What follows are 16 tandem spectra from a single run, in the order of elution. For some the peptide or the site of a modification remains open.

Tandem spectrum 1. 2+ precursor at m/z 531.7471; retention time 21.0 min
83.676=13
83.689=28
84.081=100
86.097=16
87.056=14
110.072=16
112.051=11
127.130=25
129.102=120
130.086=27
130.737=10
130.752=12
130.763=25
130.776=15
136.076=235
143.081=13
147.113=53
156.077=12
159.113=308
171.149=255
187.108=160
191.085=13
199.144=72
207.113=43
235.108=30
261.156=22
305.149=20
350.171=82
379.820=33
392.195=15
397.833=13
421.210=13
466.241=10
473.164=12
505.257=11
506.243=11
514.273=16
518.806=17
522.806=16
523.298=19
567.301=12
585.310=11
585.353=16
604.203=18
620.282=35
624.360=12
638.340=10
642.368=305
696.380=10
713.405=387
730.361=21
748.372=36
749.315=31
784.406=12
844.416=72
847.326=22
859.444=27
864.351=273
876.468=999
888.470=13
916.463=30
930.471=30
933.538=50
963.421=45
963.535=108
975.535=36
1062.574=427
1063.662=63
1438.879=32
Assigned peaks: 147.11 -> y1 +K | 261.16 -> y2 +N | 392.20 -> y3 +M | 506.24 -> y4 +N | 620.28 -> y5 +N | 864.35 -> y7 +DE | 963.42 -> y8 +V | 199.14 -> b2 +VV | 129.10 -> y1-H2O | 130.09 -> y1-NH3 | 847.33 -> y7-NH3 | 171.15 -> a2 | 84.08 -> imm(K-NH3) | 87.06 -> imm(N)
Top hit: VVDENNMNK, secure
Modified residues: none
Chemical formula: C42H71N13O17S
Organism: Homo sapiens
Stretches of unproven order: D3-E4

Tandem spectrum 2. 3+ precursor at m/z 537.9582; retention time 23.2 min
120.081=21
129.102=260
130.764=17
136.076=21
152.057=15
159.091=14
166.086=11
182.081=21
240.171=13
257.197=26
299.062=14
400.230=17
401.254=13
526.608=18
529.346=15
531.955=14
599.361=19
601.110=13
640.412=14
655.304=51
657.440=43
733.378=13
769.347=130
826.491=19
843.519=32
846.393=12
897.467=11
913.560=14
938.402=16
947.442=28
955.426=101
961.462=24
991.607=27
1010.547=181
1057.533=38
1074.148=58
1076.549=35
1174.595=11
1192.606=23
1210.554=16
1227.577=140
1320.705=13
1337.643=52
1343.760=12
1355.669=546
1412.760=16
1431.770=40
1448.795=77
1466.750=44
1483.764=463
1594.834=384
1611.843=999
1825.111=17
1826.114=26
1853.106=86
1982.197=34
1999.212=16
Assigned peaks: 182.08 -> y1 +Y | 655.30 -> y5 | 769.35 -> y6 +N | 955.43 -> y7 +W | 1227.58 -> y10 +GSK | 1355.67 -> y11 +K | 1483.76 -> y12 +K | 257.20 -> b2 +KK | 129.10 -> b2²⁺ | 529.35 -> b5 +KGS | 657.44 -> b6 +K | 843.52 -> b7 +W | 1343.76 -> b11 | 938.40 -> y7-NH3 | 1210.55 -> y10-NH3 | 1466.75 -> y12-NH3 | 733.38 -> y12-H2O²⁺ | 240.17 -> b2-NH3 | 640.41 -> b6-NH3 | 826.49 -> b7-NH3 | 531.96 -> precursor-H2O³⁺ | 401.25 -> KKGS internal | 136.08 -> imm(Y) | 159.09 -> imm(W)
Top hit: KKKGSKWNTRESY, secure
Modified residues: none
Chemical formula: C71H114N22O21
Organism: Homo sapiens
Stretches of unproven order: G4-S5, T9-E11

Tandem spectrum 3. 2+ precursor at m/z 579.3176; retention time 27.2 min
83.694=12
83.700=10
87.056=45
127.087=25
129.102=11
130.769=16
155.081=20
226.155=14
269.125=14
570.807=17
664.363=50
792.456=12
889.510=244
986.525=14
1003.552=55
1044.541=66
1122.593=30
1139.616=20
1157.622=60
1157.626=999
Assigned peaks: 664.36 -> y6 | 792.46 -> y7 +K | 889.51 -> y8 +P | 1003.55 -> y9 +N | 155.08 -> b2 +GP | 269.13 -> b3 +N | 986.53 -> y9-NH3 | 127.09 -> a2 | 570.81 -> precursor-NH3²⁺ | 1157.63 -> precursor | 87.06 -> imm(N)
Top hit: GPNPKSSRTTL, probable
Modified residues: none
Chemical formula: C48H84N16O17
Organism: Homo sapiens
Stretches of unproven order: G1-P2, S6-L11

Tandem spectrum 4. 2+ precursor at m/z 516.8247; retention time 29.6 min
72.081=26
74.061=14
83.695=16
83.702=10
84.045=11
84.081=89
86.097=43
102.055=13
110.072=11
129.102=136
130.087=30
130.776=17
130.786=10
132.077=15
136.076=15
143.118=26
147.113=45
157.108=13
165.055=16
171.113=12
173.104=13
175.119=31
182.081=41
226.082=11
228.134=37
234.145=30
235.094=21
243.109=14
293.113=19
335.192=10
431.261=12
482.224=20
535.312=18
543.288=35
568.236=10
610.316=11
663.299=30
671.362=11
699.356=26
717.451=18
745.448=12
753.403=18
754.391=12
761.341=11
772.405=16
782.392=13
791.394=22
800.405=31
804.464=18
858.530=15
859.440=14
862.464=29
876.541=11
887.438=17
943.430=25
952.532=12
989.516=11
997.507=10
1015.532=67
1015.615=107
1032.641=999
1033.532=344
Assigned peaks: 175.12 -> y1 +R | 876.54 -> y7 | 745.45 -> b6 | 858.53 -> b7 +L | 157.11 -> y1-H2O | 234.15 -> b4-H2O²⁺ | 717.45 -> a6 | 1032.64 -> precursor | 74.06 -> imm(T) | 86.10 -> imm(L/I)
Top hit: RRTAFLLR, uncertain; RVAAHPILR, outside chance
More than one peptide fits the precursor and some of the fragments.

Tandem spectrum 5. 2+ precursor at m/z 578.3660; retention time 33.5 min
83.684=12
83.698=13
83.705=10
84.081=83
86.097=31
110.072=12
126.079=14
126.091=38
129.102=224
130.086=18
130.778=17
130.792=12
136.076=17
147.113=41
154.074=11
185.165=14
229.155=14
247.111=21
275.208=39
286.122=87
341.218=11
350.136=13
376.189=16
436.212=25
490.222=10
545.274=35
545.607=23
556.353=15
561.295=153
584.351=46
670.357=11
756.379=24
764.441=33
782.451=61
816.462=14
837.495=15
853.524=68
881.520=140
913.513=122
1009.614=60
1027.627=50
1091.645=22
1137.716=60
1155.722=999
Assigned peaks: 147.11 -> y1 +K | 275.21 -> y2 +K | 584.35 -> b5 | 782.45 -> b7 +PT | 881.52 -> b8 +V | 1009.61 -> b9 +K | 129.10 -> y1-H2O | 130.09 -> y1-NH3 | 764.44 -> b7-H2O | 556.35 -> a5 | 853.52 -> a8 | 1155.72 -> precursor | 84.08 -> imm(K-NH3) | 86.10 -> imm(L/I)
Top hit: RISNLPTVKK, probable
Modified residues: none
Chemical formula: C51H94N16O14
Stretches of unproven order: R1-L5, P6-T7

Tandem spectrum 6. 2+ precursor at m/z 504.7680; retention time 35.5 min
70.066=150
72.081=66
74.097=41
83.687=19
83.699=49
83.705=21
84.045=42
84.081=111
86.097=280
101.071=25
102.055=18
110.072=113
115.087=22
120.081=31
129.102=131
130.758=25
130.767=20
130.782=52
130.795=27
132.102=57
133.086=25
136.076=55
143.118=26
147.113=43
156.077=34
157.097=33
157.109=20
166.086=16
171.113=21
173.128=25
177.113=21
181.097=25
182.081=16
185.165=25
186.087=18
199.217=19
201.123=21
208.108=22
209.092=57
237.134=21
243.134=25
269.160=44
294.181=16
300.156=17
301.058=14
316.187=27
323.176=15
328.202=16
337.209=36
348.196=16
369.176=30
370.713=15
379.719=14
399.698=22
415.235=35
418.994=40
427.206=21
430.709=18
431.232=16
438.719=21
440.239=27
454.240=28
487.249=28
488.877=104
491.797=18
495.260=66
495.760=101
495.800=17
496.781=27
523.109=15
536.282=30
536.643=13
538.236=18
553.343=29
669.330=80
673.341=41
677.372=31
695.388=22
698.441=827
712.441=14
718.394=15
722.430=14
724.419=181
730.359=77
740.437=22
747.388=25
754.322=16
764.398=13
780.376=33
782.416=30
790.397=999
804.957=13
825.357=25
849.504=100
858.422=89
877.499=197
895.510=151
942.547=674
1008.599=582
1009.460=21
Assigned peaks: nothing assigned
Top hit: not identified

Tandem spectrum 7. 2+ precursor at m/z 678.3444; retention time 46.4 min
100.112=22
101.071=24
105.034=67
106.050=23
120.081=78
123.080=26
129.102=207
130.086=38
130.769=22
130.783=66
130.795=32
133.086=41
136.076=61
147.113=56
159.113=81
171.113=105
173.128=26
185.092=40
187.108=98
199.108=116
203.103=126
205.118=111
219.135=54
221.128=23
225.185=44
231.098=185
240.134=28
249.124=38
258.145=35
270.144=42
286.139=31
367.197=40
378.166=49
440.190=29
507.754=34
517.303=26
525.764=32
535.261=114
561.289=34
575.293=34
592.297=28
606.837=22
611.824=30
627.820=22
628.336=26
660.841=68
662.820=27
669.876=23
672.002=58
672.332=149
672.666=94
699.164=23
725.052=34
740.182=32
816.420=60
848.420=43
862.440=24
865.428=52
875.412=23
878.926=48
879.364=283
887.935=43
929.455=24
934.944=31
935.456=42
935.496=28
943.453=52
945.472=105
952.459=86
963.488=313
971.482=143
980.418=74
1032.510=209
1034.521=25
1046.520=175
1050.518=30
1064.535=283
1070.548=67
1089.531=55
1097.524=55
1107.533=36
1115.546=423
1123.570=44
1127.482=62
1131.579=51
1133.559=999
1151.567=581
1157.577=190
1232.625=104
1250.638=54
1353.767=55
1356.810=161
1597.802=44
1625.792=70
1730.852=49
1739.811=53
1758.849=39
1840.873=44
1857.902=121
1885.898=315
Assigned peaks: 106.05 -> y1 +S | 205.12 -> y2 +V | 971.48 -> y9 | 1070.55 -> y10 +V | 1157.58 -> y11 +S | 627.82 -> y12²⁺ +P | 199.11 -> b2 +TP | 286.14 -> b3 +S | 628.34 -> b6 +VSR | 816.42 -> b8 +TS | 963.49 -> b9 +F | 1064.54 -> b10 +T | 1151.57 -> b11 +S | 1250.64 -> b12 +V | 187.11 -> y2-H2O | 367.20 -> b4-H2O | 945.47 -> b9-H2O | 1046.52 -> b10-H2O | 1133.56 -> b11-H2O | 1232.63 -> b12-H2O | 171.11 -> a2 | 258.15 -> a3 | 935.50 -> a9 | 1123.57 -> a11 | 185.09 -> PS internal | 221.13 -> FT-CO internal | 249.12 -> FT internal | 120.08 -> imm(F)
Top hit: TPSVSRTSFTSVS, secure
Modified residues: none
Chemical formula: C57H94N16O22
Organism: Homo sapiens
Stretches of unproven order: S5-R6, T7-S8

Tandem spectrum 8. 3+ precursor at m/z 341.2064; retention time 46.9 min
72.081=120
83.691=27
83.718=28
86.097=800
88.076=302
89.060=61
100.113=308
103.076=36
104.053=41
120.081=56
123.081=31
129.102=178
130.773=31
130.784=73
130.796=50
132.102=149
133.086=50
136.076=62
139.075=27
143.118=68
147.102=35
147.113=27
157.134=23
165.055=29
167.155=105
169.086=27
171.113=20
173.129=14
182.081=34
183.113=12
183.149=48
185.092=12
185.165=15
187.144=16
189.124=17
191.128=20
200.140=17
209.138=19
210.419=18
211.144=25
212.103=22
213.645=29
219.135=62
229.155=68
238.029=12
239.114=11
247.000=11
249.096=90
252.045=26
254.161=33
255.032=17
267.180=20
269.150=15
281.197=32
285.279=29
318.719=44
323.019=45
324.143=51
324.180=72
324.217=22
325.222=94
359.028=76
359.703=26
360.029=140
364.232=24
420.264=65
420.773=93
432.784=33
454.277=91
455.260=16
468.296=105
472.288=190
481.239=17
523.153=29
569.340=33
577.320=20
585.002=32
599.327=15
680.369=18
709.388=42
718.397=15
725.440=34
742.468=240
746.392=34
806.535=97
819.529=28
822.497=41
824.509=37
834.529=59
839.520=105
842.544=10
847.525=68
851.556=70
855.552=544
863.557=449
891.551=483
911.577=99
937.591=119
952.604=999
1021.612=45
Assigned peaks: nothing assigned
Top hit: not identified

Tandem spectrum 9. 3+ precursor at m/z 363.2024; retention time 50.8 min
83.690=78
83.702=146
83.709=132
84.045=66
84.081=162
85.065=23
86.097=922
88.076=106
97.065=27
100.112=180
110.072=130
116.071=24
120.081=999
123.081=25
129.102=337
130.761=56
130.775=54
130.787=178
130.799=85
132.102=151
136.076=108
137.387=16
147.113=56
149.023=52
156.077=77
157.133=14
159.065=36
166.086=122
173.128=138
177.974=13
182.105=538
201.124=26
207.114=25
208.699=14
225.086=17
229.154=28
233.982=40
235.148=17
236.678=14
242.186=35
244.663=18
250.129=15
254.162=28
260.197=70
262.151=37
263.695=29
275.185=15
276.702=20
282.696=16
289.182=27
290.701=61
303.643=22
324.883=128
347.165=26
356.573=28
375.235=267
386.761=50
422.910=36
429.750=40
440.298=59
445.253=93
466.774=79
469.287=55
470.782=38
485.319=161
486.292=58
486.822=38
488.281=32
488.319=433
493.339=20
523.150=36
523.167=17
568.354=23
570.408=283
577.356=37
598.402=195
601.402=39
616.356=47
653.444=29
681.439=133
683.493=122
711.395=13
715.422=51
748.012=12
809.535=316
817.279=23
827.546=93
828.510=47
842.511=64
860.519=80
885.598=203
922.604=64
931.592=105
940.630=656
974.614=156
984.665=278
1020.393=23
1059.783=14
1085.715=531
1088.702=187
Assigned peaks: nothing assigned
Top hit: not identified

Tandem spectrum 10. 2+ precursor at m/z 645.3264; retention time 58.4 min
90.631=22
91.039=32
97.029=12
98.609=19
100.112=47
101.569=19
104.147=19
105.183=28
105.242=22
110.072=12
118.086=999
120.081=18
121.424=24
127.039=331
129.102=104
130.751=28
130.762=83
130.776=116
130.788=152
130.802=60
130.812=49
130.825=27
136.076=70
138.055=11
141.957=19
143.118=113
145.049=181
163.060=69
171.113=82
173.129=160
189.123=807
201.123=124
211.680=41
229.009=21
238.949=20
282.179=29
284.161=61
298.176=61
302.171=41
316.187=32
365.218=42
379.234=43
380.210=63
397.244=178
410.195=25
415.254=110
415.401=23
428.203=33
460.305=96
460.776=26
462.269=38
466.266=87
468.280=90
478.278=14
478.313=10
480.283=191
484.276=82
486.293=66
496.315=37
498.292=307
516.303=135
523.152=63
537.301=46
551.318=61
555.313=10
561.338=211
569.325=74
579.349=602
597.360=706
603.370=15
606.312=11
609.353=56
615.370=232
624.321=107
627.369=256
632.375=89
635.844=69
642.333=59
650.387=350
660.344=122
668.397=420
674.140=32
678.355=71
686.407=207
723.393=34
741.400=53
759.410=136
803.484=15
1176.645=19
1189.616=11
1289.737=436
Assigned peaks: nothing assigned
Top hit: unassigned

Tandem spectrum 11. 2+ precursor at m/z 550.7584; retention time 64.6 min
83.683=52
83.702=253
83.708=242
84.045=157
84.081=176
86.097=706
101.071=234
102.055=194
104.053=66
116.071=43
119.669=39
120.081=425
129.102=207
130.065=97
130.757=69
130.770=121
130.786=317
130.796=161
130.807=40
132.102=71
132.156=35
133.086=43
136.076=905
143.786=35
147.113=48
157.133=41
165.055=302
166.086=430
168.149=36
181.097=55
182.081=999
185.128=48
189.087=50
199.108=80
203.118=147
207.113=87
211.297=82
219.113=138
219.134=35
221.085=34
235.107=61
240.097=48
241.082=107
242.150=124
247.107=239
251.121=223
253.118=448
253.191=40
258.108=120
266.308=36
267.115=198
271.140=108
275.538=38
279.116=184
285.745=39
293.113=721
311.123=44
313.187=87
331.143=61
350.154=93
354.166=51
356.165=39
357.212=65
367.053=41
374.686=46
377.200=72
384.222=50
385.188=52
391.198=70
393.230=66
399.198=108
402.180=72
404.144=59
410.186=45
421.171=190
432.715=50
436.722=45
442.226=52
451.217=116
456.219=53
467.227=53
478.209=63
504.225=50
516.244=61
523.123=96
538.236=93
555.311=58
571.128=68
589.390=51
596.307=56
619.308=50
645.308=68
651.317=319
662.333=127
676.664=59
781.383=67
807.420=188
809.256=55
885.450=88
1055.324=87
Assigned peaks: 182.08 -> y1 +Y | 311.12 -> y2 +E | 279.12 -> b2 +FM | 350.15 -> b3 +A | 478.21 -> b4 +Q | 662.33 -> b6 +AL | 293.11 -> y2-H2O | 421.17 -> y3-H2O | 645.31 -> b6-NH3 | 251.12 -> a2 | 271.14 -> AQA internal | 313.19 -> QAL internal | 331.14 -> MAQ internal | 384.22 -> AQAL internal | 402.18 -> MAQA internal | 84.05 -> imm(E-H2O) | 86.10 -> imm(L/I) | 101.07 -> imm(Q) | 102.06 -> imm(E) | 104.05 -> imm(M) | 120.08 -> imm(F) | 136.08 -> imm(Y)
Top hit: FMAQALQEY, probable
Modified residues: none
Chemical formula: C50H73N11O15S
Organism: Homo sapiens
Stretches of unproven order: F1-M2, A5-L6

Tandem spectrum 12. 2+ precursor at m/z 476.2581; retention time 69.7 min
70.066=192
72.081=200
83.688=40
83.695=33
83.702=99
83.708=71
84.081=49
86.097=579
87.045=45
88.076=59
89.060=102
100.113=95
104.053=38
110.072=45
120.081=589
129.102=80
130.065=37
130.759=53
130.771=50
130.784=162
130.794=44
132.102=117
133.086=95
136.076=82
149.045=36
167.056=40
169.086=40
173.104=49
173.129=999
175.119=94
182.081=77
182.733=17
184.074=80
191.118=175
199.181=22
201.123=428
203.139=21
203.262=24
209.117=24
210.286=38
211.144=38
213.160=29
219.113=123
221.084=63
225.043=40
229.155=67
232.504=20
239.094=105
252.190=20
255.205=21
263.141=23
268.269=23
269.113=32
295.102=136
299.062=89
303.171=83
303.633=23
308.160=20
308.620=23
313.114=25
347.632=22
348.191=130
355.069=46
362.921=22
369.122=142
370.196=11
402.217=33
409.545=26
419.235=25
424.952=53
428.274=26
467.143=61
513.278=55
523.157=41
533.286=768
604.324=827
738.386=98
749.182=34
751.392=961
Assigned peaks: 175.12 -> y1 +R | 533.29 -> y5 | 604.32 -> y6 +A | 751.39 -> y7 +F | 201.12 -> b2 +SL | 348.19 -> b3 +F | 402.22 -> y3-NH3 | 173.13 -> a2 | 191.12 -> FA-CO internal | 219.11 -> FA internal | 86.10 -> imm(L/I) | 104.05 -> imm(M) | 120.08 -> imm(F)
Top hit: SLFAGGMLR, favoured

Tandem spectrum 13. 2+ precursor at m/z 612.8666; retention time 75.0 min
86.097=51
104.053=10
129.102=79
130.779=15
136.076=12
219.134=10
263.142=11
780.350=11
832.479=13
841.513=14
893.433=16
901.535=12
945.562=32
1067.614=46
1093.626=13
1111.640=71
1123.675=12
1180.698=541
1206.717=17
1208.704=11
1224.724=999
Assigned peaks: 263.14 -> y2 +ML | 1123.68 -> y10 | 1093.63 -> b10 | 832.48 -> b8-NH3 | 945.56 -> b9-NH3 | 1224.72 -> precursor | 86.10 -> imm(L/I) | 104.05 -> imm(M)
Top hit: TPRRPAGLLML, probable
Modified residues: none
Chemical formula: C54H97N17O13S
Organism: Homo sapiens
Stretches of unproven order: P2-L9

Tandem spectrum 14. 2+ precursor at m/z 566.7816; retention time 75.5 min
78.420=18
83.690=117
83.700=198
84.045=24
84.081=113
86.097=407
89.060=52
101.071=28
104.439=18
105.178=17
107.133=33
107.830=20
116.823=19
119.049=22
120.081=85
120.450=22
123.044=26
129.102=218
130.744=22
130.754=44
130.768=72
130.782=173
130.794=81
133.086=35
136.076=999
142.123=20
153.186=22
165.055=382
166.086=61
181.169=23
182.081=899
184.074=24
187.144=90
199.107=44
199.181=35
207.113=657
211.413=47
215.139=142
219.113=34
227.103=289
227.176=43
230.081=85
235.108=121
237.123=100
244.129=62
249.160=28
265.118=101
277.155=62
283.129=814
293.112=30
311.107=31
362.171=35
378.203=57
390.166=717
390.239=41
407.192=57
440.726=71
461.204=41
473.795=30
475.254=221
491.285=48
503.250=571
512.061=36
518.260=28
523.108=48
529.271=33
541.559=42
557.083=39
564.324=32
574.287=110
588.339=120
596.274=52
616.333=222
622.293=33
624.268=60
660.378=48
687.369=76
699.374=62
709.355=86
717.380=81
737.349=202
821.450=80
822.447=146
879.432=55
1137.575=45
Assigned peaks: 182.08 -> y1 +Y | 283.13 -> y2 +T | 235.11 -> b2 +AY | 461.20 -> b4 +PE | 624.27 -> b5 +Y | 737.35 -> b6 +L | 265.12 -> y2-H2O | 378.20 -> y3-H2O | 491.29 -> y4-H2O | 207.11 -> a2 | 596.27 -> a5 | 709.36 -> a6 | 187.14 -> IT-CO internal | 199.11 -> PE-CO internal | 199.18 -> LI-CO internal | 215.14 -> IT internal | 227.10 -> PE internal | 227.18 -> LI internal | 249.16 -> YL-CO internal | 277.16 -> YL internal | 293.11 -> EY internal | 390.17 -> YPE internal | 390.24 -> YLI internal | 503.25 -> PEYL internal | 616.33 -> PEYLI internal | 717.38 -> PEYLIT internal | 84.05 -> imm(E-H2O) | 86.10 -> imm(L/I) | 136.08 -> imm(Y)
Top hit: AYPEYLITY, probable
Modified residues: none
Chemical formula: C56H77N9O16
Stretches of unproven order: A1-Y2, P3-E4

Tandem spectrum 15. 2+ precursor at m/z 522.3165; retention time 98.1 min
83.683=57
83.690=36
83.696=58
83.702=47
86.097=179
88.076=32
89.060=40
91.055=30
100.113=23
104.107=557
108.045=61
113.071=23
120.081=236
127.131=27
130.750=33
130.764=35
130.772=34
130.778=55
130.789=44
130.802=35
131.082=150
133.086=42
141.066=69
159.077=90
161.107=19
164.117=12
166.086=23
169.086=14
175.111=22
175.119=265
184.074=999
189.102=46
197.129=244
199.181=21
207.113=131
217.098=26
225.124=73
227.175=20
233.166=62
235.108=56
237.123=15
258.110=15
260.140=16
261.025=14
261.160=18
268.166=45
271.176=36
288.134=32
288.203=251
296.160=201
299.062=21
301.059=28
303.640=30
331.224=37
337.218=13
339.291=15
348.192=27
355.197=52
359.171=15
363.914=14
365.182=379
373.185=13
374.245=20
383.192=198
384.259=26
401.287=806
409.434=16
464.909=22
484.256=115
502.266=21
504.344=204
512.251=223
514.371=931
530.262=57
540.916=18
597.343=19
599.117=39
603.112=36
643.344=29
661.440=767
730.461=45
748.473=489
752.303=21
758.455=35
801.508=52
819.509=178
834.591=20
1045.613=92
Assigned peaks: 175.12 -> y1 +R | 288.20 -> y2 +L | 401.29 -> y3 +L | 514.37 -> y4 +I | 661.44 -> y5 +F | 331.22 -> y5²⁺ | 748.47 -> y6 +S | 819.51 -> y7 +A | 225.12 -> b2 +[Gln->pyro-Glu]-QI | 296.16 -> b3 +A | 383.19 -> b4 +S | 530.26 -> b5 +F | 643.34 -> b6 +I | 271.18 -> y2-NH3 | 384.26 -> y3-NH3 | 730.46 -> y6-H2O | 207.11 -> b2-H2O | 365.18 -> b4-H2O | 512.25 -> b5-H2O | 197.13 -> a2 | 268.17 -> a3 | 355.20 -> a4 | 502.27 -> a5 | 131.08 -> AS-CO internal | 141.07 -> AS-H2O internal | 159.08 -> AS internal | 199.18 -> IL-CO internal | 217.10 -> SF-H2O internal | 227.18 -> IL internal | 233.17 -> FI-CO internal | 235.11 -> SF internal | 261.16 -> FI internal | 348.19 -> SFI internal | 374.25 -> FIL internal | 86.10 -> imm(L/I) | 120.08 -> imm(F)
Top hit: [Gln->pyro-Glu]-QIASFILLR, secure
Modified residues: cyclisation to pyroglutamate on the N-terminus
Chemical formula: C50H82N12O12
Organism: Homo sapiens
Stretches of unproven order: Q1-I2

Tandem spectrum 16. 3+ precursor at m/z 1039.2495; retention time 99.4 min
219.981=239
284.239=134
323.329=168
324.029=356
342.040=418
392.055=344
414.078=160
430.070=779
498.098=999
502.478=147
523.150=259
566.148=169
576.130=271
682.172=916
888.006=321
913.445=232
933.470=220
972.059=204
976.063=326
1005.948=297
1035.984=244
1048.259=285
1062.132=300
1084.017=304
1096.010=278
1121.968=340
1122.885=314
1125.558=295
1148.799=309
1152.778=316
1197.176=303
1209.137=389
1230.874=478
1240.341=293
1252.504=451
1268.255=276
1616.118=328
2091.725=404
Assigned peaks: nothing assigned
Top hit: unidentified

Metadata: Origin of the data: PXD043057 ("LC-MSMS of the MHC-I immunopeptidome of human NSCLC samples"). The sample originates from Homo sapiens. Sample details: material: lung tumor tissue; clinical group: non-small cell lung carcinoma; extract: MHC class I immunoprecipitation (W6/32), eluted peptides. No protease was added before measurement. Run on orbitrap.